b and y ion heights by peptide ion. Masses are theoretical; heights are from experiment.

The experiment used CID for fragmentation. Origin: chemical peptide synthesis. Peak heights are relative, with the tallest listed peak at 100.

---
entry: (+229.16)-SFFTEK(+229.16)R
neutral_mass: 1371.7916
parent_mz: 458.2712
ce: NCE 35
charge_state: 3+
peak_mz: [175.12, 266.69, 317.20, 381.74, 464.27, 528.81, 532.38, 599.85, 611.34, 712.39, 841.43]
ab: [10, 100, 3, 2, 11, 7, 2, 51, 15, 5, 35]
label: ["y(1)", "y(2)²⁺", "b(1)", "y(4)²⁺", "b(2)", "y(6)²⁺", "y(2)", "b(6)²⁺", "b(3)", "b(4)", "b(5)"]

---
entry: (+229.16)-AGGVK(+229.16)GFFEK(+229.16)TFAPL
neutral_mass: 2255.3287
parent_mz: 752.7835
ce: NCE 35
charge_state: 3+
peak_mz: [229.15, 436.29, 464.80, 538.34, 611.87, 855.02, 871.58, 905.57, 921.55, 950.06, 979.08, 1014.60, 1034.61]
ab: [14, 14, 7, 21, 21, 21, 7, 36, 14, 7, 64, 100, 7]
label: ["y(2)", "b(5)²⁺", "b(6)²⁺", "b(7)²⁺", "b(8)²⁺", "b(10)²⁺", "b(5)", "y(6)", "y(12)²⁺", "y(13)²⁺", "b(12)²⁺", "b(13)²⁺", "y(7)"]

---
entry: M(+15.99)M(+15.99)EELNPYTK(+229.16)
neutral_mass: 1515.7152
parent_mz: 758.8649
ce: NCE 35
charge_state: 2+
peak_mz: [295.08, 376.28, 424.12, 477.32, 553.16, 640.39, 666.25, 737.44, 780.29, 851.48, 877.34, 964.57, 1040.41, 1093.61, 1141.45, 1222.65]
ab: [5, 11, 4, 10, 13, 5, 19, 100, 27, 40, 1, 13, 2, 6, 4, 5]
label: ["b(2)", "y(1)", "b(3)", "y(2)", "b(4)", "y(3)", "b(5)", "y(4)", "b(6)", "y(5)", "b(7)", "y(6)", "b(8)", "y(7)", "b(9)", "y(8)"]

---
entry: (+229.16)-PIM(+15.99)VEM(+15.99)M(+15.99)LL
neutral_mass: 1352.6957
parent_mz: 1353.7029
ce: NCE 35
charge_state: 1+
peak_mz: [440.31, 587.34, 668.30, 686.41, 767.37, 815.45, 914.40, 962.49, 1027.49, 1109.52, 1222.61]
ab: [16, 12, 2, 25, 9, 35, 8, 20, 18, 45, 100]
label: ["b(2)", "b(3)", "y(5)", "b(4)", "y(6)", "b(5)", "y(7)", "b(6)", "y(8)", "b(7)", "b(8)"]

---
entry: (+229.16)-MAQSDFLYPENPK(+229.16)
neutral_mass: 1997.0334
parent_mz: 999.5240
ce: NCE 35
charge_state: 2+
peak_mz: [361.21, 376.28, 432.25, 473.33, 560.31, 587.37, 647.34, 716.41, 762.37, 813.47, 909.43, 976.53, 1022.52, 1089.61, 1185.58, 1236.68, 1351.71, 1411.68, 1438.74, 1525.72, 1566.80, 1637.84]
ab: [6, 9, 6, 47, 10, 16, 5, 3, 61, 100, 29, 29, 51, 8, 82, 29, 4, 11, 6, 14, 2, 3]
label: ["b(1)", "y(1)", "b(2)", "y(2)", "b(3)", "y(3)", "b(4)", "y(4)", "b(5)", "y(5)", "b(6)", "y(6)", "b(7)", "y(7)", "b(8)", "y(8)", "y(9)", "b(10)", "y(10)", "b(11)", "y(11)", "y(12)"]

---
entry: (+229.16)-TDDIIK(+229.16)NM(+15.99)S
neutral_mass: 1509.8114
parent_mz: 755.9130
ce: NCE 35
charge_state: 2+
peak_mz: [446.24, 561.27, 572.85, 629.87, 674.36, 703.39, 724.39, 787.44, 950.55, 1065.58]
ab: [3, 6, 2, 3, 3, 2, 100, 1, 3, 2]
label: ["b(2)", "b(3)", "b(6)²⁺", "b(7)²⁺", "b(4)", "b(8)²⁺", "y(4)", "b(5)", "y(6)", "y(7)"]

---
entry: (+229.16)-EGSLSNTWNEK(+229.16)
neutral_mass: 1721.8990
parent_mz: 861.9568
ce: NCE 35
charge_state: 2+
peak_mz: [359.21, 376.28, 416.23, 503.27, 505.32, 616.35, 619.36, 682.85, 703.38, 805.44, 817.43, 906.49, 918.47, 1020.53, 1104.55, 1107.56, 1218.60, 1220.65, 1307.68, 1347.64, 1364.70]
ab: [44, 76, 23, 66, 41, 60, 74, 1, 47, 78, 65, 54, 44, 55, 34, 100, 39, 34, 15, 67, 76]
label: ["b(1)", "y(1)", "b(2)", "b(3)", "y(2)", "b(4)", "y(3)", "y(10)²⁺", "b(5)", "y(4)", "b(6)", "y(5)", "b(7)", "y(6)", "b(8)", "y(7)", "b(9)", "y(8)", "y(9)", "b(10)", "y(10)"]

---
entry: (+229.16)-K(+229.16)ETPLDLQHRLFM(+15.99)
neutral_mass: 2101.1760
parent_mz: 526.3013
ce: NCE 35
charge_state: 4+
peak_mz: [166.05, 313.12, 358.74, 359.18, 360.19, 409.26, 426.21, 462.91, 480.76, 505.93, 507.63, 514.33, 559.67, 571.84, 582.31, 597.36, 628.39, 643.34, 646.38, 692.42, 693.86, 719.37, 847.42]
ab: [2, 3, 3, 1, 6, 7, 1, 7, 20, 11, 7, 8, 13, 100, 6, 15, 16, 1, 21, 12, 3, 16, 3]
label: ["y(1)", "y(2)", "b(2)²⁺", "y(8)³⁺", "y(5)²⁺", "b(3)²⁺", "y(3)", "y(11)³⁺", "y(7)²⁺", "y(12)³⁺", "b(9)³⁺", "b(5)²⁺", "b(10)³⁺", "b(6)²⁺", "y(4)", "b(11)³⁺", "b(7)²⁺", "y(10)²⁺", "b(12)³⁺", "b(8)²⁺", "y(11)²⁺", "y(5)", "y(6)"]

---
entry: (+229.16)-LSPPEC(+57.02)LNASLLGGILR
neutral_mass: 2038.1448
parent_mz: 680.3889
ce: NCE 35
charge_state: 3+
peak_mz: [288.20, 314.71, 343.25, 401.29, 414.77, 430.29, 450.29, 458.31, 507.31, 515.33, 527.34, 563.85, 624.39, 628.41, 708.39, 741.50, 753.43, 756.91, 828.53, 848.96, 899.57, 913.47, 1013.61, 1026.55, 1126.69, 1140.59, 1411.75]
ab: [10, 1, 4, 8, 2, 12, 2, 38, 8, 100, 1, 4, 10, 56, 5, 20, 11, 4, 37, 2, 11, 5, 10, 9, 1, 1, 1]
label: ["y(2)", "y(6)²⁺", "b(1)", "y(3)", "y(8)²⁺", "b(2)", "y(9)²⁺", "y(4)", "y(10)²⁺", "y(5)", "b(3)", "y(11)²⁺", "b(4)", "y(6)", "y(13)²⁺", "y(7)", "b(5)", "y(14)²⁺", "y(8)", "y(16)²⁺", "y(9)", "b(6)", "y(10)", "b(7)", "y(11)", "b(8)", "b(11)"]

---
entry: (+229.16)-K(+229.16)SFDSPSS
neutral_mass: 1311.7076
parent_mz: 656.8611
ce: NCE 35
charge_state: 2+
peak_mz: [290.13, 377.17, 468.78, 492.19, 512.30, 560.82, 587.43, 604.34, 639.26, 674.46, 936.56, 1023.59]
ab: [3, 2, 100, 4, 17, 5, 5, 17, 25, 1, 6, 6]
label: ["y(3)", "y(4)", "b(4)²⁺", "y(5)", "b(5)²⁺", "b(6)²⁺", "b(1)", "b(7)²⁺", "y(6)", "b(2)", "b(4)", "b(5)"]

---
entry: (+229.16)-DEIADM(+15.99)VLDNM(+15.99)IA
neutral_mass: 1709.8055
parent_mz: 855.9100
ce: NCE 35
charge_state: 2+
peak_mz: [464.22, 474.24, 579.24, 587.32, 658.36, 692.33, 773.39, 791.40, 920.42, 1019.49, 1053.46, 1124.50, 1132.58, 1247.60, 1361.65]
ab: [8, 17, 17, 50, 42, 42, 17, 17, 33, 92, 17, 25, 100, 25, 8]
label: ["y(4)", "b(2)", "y(5)", "b(3)", "b(4)", "y(6)", "b(5)", "y(7)", "b(6)", "b(7)", "y(9)", "y(10)", "b(8)", "b(9)", "b(10)"]

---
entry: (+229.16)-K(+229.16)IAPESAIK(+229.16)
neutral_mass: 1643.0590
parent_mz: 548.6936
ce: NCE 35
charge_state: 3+
peak_mz: [188.64, 280.70, 294.22, 350.76, 376.28, 386.28, 434.80, 437.27, 472.78, 489.36, 499.33, 529.33, 560.40, 578.36, 587.43, 634.90, 647.43, 700.51, 771.55, 776.47, 873.52, 944.56, 997.64, 1057.65, 1268.80]
ab: [5, 10, 15, 39, 26, 100, 3, 10, 3, 19, 43, 10, 9, 27, 6, 12, 24, 6, 13, 4, 50, 6, 2, 2, 1]
label: ["y(1)²⁺", "y(3)²⁺", "b(1)²⁺", "b(2)²⁺", "y(1)", "b(3)²⁺", "b(4)²⁺", "y(6)²⁺", "y(7)²⁺", "y(2)", "b(5)²⁺", "y(8)²⁺", "y(3)", "b(7)²⁺", "b(1)", "b(8)²⁺", "y(4)", "b(2)", "b(3)", "y(5)", "y(6)", "y(7)", "b(5)", "y(8)", "b(8)"]

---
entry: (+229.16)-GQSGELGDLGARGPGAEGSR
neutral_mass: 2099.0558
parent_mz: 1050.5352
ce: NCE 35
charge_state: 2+
peak_mz: [319.17, 415.25, 502.28, 519.25, 559.30, 564.30, 673.33, 685.86, 688.35, 706.87, 730.35, 799.90, 801.43, 843.41, 858.45, 891.45, 907.44, 919.96, 957.49, 963.48, 973.48, 1014.51, 1086.56, 1127.59, 1143.58, 1214.62, 1370.72, 1412.72, 1427.74, 1781.90, 1838.92, 1925.95]
ab: [3, 2, 1, 1, 2, 3, 5, 2, 14, 2, 11, 2, 8, 2, 5, 2, 2, 2, 4, 12, 100, 3, 4, 58, 2, 4, 5, 6, 1, 7, 2, 1]
label: ["y(3)", "b(2)", "b(3)", "y(5)", "b(4)", "y(12)²⁺", "y(7)", "b(12)²⁺", "b(5)", "y(15)²⁺", "y(8)", "y(17)²⁺", "b(6)", "y(18)²⁺", "b(7)", "b(17)²⁺", "y(19)²⁺", "b(18)²⁺", "y(10)", "b(19)²⁺", "b(8)", "y(11)", "b(9)", "y(12)", "b(10)", "b(11)", "b(12)", "y(15)", "b(13)", "b(17)", "b(18)", "b(19)"]

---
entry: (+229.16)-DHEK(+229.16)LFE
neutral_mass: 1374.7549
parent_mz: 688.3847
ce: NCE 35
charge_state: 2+
peak_mz: [345.20, 482.26, 484.78, 516.29, 541.32, 611.30, 614.86, 765.47, 894.51, 1031.57]
ab: [39, 12, 30, 4, 54, 35, 100, 23, 10, 40]
label: ["b(1)", "b(2)", "b(4)²⁺", "y(6)²⁺", "b(5)²⁺", "b(3)", "b(6)²⁺", "y(4)", "y(5)", "y(6)"]